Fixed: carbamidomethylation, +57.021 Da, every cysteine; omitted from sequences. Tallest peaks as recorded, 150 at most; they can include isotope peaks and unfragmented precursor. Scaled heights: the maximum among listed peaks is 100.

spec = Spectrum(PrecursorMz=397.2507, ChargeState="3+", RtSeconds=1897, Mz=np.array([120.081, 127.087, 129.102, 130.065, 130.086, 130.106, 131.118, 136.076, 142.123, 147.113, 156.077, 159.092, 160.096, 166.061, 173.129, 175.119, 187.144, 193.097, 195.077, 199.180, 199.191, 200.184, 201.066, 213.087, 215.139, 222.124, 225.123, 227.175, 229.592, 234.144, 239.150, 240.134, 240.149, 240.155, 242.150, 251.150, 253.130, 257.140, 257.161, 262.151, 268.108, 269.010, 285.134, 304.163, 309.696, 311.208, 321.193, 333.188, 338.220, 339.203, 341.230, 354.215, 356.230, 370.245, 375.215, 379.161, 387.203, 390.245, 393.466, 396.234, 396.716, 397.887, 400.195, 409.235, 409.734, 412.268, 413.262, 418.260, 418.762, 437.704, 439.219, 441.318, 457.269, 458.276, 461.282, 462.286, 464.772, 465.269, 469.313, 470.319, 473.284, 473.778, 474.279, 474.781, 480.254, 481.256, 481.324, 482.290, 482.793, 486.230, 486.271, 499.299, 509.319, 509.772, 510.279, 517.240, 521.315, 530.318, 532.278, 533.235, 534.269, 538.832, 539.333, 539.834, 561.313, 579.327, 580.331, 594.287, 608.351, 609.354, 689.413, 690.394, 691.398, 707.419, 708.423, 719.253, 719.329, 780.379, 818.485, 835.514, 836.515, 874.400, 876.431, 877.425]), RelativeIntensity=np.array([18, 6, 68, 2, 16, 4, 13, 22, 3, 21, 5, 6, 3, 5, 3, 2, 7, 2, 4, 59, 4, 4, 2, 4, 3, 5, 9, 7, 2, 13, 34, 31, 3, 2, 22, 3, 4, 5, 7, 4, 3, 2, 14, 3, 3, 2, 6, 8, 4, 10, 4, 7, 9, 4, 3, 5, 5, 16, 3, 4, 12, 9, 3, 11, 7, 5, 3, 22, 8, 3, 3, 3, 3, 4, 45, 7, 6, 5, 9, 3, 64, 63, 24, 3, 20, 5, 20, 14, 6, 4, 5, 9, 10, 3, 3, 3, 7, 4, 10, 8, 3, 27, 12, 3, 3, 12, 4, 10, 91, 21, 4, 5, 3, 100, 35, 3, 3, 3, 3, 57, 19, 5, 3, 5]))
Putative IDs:
  IIQKVFASRK, firm
Mods: none
Formula: C55H96N16O13
Calculated monoisotopic mass: 1188.7343 Da
Error: -3.4 ppm
Intensity explained: 63%
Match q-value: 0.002
Measured neutral mass: 1188.730 Da
Matched peaks: 120.081 = imm(F) | 129.102 = y1-H2O | 130.086 = y1-NH3 | 130.106 = y1-H2O M+1 | 147.113 = y1 | 199.180 = a2 | 200.184 = a2 M+1 | 227.175 = b2 | 242.150 = int IQ | 257.161 = int QK | 354.215 = y6++ | 356.230 = b6-H2O++ | 370.245 = int IQK | 390.245 = y3 | 418.260 = y7++ | 418.762 = y7++ M+1 | 461.282 = y4 | 462.286 = y4 M+1 | 469.313 = int IQKV | 470.319 = int IQKV M+1 | 473.284 = y8-H2O++ | 473.778 = y8-NH3++ | 474.279 = y8-NH3++ M+1 | 474.781 = y8-NH3++ M+2 | 482.290 = y8++ | 482.793 = y8++ M+1 | 530.318 = y9-NH3++ | 538.832 = y9++ | 539.333 = y9++ M+1 | 539.834 = y9++ M+2 | 608.351 = y5 | 609.354 = y5 M+1 | 689.413 = y6-H2O | 690.394 = y6-NH3 | 691.398 = y6-NH3 M+1 | 707.419 = y6 | 708.423 = y6 M+1 | 818.485 = y7-NH3 | 835.514 = y7 | 836.515 = y7 M+1

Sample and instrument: Cleaved with trypsin. Instrument = Orbitrap Exploris 480; fragmentation = HCD.